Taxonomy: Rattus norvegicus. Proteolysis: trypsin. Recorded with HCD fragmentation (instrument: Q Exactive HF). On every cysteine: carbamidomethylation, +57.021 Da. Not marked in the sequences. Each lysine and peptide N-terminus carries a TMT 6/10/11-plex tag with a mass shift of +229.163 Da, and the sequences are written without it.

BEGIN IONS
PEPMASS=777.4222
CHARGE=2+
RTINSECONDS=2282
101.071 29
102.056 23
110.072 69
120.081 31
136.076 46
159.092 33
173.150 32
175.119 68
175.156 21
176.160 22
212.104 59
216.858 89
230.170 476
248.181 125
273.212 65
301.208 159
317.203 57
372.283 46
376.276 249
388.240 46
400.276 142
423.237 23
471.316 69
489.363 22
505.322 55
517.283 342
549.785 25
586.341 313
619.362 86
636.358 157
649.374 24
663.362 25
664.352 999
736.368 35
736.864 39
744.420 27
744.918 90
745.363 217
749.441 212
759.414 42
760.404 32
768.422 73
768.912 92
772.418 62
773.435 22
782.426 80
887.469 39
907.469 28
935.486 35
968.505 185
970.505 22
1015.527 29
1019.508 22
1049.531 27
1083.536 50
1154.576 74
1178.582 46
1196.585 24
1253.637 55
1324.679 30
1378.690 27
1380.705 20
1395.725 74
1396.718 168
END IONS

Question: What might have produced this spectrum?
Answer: AVADWYNEK, probability 99%

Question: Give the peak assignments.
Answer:
immonium E: 102.056
immonium Y: 136.076
immonium W: 159.092
tag ion: 230.170
a1+: 273.212
b1+: 301.208
a2+: 372.283
y1+: 376.276
b2+: 400.276
b3+: 471.316
y2+: 505.322
b4+: 586.341
y3+: 619.362
precursor-H2O++: 768.422
precursor-NH3++: 768.912
b5+: 772.418
y4+: 782.426
b6+: 935.486
y5+: 968.505
b7+: 1049.531
y6+: 1083.536
y7+: 1154.576
b8+: 1178.582
y8+: 1253.637

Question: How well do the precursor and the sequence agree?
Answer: Compared with the calculated m/z (777.4218), the error amounts to +0.5 ppm.